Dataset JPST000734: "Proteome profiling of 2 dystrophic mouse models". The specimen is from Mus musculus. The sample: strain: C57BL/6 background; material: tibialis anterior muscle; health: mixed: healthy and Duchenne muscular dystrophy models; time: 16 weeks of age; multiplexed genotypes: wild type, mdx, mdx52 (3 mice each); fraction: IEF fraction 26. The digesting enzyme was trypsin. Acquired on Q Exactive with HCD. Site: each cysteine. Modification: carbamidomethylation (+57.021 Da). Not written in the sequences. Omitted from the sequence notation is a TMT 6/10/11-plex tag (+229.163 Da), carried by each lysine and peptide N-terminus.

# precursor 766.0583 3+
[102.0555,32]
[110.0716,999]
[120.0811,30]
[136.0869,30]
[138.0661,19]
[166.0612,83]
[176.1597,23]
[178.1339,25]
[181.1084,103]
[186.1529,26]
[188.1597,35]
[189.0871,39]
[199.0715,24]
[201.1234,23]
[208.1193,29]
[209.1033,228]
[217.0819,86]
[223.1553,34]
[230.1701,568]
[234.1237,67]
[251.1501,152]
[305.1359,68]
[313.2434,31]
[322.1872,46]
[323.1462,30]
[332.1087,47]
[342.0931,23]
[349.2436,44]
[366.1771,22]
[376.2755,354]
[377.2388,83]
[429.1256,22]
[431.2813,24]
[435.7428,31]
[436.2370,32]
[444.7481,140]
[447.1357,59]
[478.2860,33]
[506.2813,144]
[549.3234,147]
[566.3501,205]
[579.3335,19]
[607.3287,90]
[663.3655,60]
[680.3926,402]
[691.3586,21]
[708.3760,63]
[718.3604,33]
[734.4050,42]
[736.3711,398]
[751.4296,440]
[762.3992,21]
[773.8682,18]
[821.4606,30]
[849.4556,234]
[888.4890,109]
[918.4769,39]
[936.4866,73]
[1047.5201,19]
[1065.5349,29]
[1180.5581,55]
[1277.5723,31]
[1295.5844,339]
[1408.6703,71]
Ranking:
#1 FETEISEDDIHANW(kyn)K (probable, 90%)
Error: +4.6 ppm
Matched intensity: 91%
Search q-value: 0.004
Taxon: Mus musculus
Residues whose order the peaks leave open: none
Interpreted peaks: 102.0555 (imm(E)), 110.0716 (imm(H)), 120.0811 (imm(F)), 181.1084 (int. HA-CO), 189.0871 (int. SE-CO), 199.0715 (int. SE-H2O), 201.1234 (int. IS), 209.1033 (int. HA), 217.0819 (int. SE), 223.1553 (int. IH-CO), 230.1701 (whole tag), 251.1501 (int. IH), 322.1872 (int. IHA), 323.1462 (int. HAN), 332.1087 (int. SED), 349.2436 (a1), 366.1771 (int. DIH), 376.2755 (y1), 377.2388 (b1), 436.2370 (y5-NH3^2), 444.7481 (y5^2), 447.1357 (int. SEDD), 478.2860 (a2), 506.2813 (b2), 549.3234 (y2-NH3), 566.3501 (y2), 579.3335 (a3), 607.3287 (b3), 663.3655 (y3-NH3), 680.3926 (y3), 708.3760 (a4), 718.3604 (b4-H2O), 734.4050 (y4-NH3), 736.3711 (b4), 751.4296 (y4), 821.4606 (a5), 849.4556 (b5), 888.4890 (y5), 918.4769 (b6-H2O), 936.4866 (b6), 1047.5201 (b7-H2O), 1065.5349 (b7), 1180.5581 (b8), 1277.5723 (b9-H2O), 1295.5844 (b9), 1408.6703 (b10)